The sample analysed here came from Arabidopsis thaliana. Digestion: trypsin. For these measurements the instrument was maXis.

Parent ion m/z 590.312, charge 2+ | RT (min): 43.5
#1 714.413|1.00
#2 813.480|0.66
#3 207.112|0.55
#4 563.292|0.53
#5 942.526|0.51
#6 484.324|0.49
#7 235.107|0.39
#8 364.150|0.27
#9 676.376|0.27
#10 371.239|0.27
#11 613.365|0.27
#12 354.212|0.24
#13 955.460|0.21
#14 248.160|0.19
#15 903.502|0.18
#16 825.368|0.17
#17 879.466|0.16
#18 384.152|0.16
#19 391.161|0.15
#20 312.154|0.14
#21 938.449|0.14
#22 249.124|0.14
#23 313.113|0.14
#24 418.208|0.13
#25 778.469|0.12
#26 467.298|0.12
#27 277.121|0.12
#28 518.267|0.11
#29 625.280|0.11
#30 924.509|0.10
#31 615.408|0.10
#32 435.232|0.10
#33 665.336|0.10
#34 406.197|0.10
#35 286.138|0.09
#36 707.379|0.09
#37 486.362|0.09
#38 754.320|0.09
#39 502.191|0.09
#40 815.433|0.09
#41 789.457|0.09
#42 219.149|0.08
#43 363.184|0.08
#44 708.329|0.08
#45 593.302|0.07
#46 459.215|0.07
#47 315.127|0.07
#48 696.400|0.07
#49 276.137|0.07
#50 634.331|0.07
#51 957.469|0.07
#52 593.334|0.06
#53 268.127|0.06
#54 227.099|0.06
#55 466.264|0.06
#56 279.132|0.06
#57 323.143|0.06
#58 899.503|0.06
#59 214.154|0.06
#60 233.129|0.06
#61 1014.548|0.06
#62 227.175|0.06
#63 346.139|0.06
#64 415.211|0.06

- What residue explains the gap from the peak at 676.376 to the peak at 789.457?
  Difference 113.081, in line with leucine or isoleucine (L/I) (residue mass 113.084).

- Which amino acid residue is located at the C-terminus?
  Arginine (R)

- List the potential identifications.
    FENLLGAPYR 99%

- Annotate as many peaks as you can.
  - y5, 563.292
- y6, 676.376
- y8, 903.502
- b3, 391.161
- a2, 249.124
- y3-NH3, 418.208
- b2, 277.121
- y3, 435.232
- y7, 789.457
Probable second peptide in the scan: SFEVTELPVR (2+, m/z 588.82): b2 235.107, b3 364.150, y3 371.239, y4 484.324, y5 613.365, y6 714.413, y7 813.480, y8 942.526